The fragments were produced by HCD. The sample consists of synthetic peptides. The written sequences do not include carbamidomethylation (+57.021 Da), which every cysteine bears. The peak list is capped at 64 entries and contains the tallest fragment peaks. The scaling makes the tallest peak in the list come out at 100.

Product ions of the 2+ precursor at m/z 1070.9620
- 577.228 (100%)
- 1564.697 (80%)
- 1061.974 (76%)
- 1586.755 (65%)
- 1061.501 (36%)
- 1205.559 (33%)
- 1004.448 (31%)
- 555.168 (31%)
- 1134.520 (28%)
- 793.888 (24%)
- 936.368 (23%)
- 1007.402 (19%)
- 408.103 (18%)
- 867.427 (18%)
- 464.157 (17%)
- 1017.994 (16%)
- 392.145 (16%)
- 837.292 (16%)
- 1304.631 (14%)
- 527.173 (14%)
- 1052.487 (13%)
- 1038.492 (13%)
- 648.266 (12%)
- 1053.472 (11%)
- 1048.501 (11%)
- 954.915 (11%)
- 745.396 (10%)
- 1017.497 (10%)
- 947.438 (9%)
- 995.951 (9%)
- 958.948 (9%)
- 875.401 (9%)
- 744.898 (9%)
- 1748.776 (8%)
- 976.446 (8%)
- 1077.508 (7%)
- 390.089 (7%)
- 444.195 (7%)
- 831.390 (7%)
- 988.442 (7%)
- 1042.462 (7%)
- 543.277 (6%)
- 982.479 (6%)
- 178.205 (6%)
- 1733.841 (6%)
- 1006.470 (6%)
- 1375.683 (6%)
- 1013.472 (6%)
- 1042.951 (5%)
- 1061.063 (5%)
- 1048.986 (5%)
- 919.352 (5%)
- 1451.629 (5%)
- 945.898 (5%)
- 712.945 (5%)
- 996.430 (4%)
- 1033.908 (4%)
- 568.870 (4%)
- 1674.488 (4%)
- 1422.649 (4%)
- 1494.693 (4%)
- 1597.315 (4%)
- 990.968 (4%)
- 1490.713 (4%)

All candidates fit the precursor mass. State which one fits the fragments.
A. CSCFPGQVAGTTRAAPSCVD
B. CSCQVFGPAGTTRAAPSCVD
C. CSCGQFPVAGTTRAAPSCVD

A, sequence CSCFPGQVAGTTRAAPSCVD. For the b and y ions, the match counts are 25 for A, 20 for B and 22 for C.

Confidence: 99%
Assignments:
577.228  y5+
648.266  y6+ +A
875.401  y8+ +RA
976.446  y9+ +T
1077.508  y10+ +T
1134.520  y11+ +G
1205.559  y12+ +A
1304.631  y13+ +V
1586.755  y16+ +PGQ
793.888  y16++
1733.841  y17+ +F
867.427  y17++
947.438  y18++ +C
990.968  y19++ +S
408.103  b3+ +CSC
555.168  b4+ +F
837.292  b7+ +PGQ
936.368  b8+ +V
1007.402  b9+ +A
1422.649  b13+
1564.697  b15+ +AA
831.390  b16++ +P
1748.776  b17+ +S
954.915  b18++ +C
1004.448  b19++ +V
390.089  b3-H2O+
919.352  b8-NH3+
945.898  b18-H2O++
995.951  b19-NH3++
527.173  a4+
1061.974  precursor-H2O++
444.195  internal-PSCV